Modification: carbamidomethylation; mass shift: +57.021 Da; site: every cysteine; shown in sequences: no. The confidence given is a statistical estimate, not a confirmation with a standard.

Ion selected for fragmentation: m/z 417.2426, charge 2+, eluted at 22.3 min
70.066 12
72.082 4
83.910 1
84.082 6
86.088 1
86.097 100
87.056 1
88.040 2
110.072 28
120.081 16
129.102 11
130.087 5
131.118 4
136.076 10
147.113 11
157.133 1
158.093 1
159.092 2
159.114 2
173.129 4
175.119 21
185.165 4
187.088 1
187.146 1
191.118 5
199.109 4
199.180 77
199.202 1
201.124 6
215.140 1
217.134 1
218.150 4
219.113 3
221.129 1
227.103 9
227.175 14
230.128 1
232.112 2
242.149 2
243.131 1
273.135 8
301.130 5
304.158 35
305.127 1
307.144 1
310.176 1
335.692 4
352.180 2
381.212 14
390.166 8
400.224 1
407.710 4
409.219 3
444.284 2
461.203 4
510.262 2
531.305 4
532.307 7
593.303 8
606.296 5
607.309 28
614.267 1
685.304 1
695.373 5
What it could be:
* LIPEYAK (0.95)
PTMs: none | Elemental formula: C40H64N8O11 | Cleavages seen: 4 of 6 | Order not fixed by the main ion series: P3-E4
Peaks accounted for:
70.066 12 P immonium
72.082 4 ?
83.910 1 ?
84.082 6 K-NH3 immonium
86.088 1 ?
86.097 100 L/I immonium
87.056 1 ?
88.040 2 ?
110.072 28 ?
120.081 16 ?
129.102 11 y1-H2O
130.087 5 y1-NH3
131.118 4 ?
136.076 10 Y immonium
147.113 11 y1
157.133 1 ?
158.093 1 ?
159.092 2 ?
159.114 2 ?
173.129 4 ?
175.119 21 ?
185.165 4 ?
187.088 1 ?
187.146 1 ?
191.118 5 ?
199.109 4 int PE-CO
199.180 77 a2
199.202 1 ?
201.124 6 y2-NH3
215.140 1 ?
217.134 1 ?
218.150 4 y2
219.113 3 ?
221.129 1 ?
227.103 9 int PE
227.175 14 b2
230.128 1 ?
232.112 2 ?
242.149 2 ?
243.131 1 ?
273.135 8 ?
301.130 5 ?
304.158 35 y5++
305.127 1 ?
307.144 1 ?
310.176 1 ?
335.692 4 ?
352.180 2 ?
381.212 14 y3
390.166 8 int PEY
400.224 1 ?
407.710 4 ?
409.219 3 ?
444.284 2 ?
461.203 4 int PEYA
510.262 2 ?
531.305 4 ?
532.307 7 ?
593.303 8 ?
606.296 5 ?
607.309 28 y5
614.267 1 ?
685.304 1 ?
695.373 5 ?

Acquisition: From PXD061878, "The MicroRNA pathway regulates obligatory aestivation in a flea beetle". This one is from Psylliodes chrysocephalus. The sample: material: whole body, adult females (pool of 4). The protein sample was treated with trypsin for digestion. Instrument: Q Exactive, HCD.